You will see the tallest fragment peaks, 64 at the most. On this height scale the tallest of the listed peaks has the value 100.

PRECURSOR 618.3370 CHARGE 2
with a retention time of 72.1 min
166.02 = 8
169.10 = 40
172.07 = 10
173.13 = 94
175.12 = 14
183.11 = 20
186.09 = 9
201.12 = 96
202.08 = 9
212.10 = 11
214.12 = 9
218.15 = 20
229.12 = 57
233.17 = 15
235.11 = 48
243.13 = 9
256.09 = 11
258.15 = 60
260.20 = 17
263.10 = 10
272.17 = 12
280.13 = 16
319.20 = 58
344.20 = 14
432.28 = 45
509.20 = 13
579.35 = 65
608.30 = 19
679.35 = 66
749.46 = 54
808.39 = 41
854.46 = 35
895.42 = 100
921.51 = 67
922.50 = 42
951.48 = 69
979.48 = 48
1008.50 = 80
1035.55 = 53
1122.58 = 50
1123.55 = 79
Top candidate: LSNGDGIFLTAK [99%]
Mods: none
Explained intensity: 39%
Ion assignments:
a2: 173.13
b2-H2O: 183.11
b2: 201.12
y2: 218.15
y3: 319.20
y4: 432.28
y5: 579.35
y7: 749.46
y9: 921.51
y10: 1035.55
y11: 1122.58

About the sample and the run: The sample: organism: Thalassiosira pseudonana; strain: CCMP1335; material: whole cells; treatment: cobalt added (no zinc); time: log phase; medium: EDTA-buffered trace metal seawater medium. Cleavage enzyme: trypsin. Recorded on Q Exactive.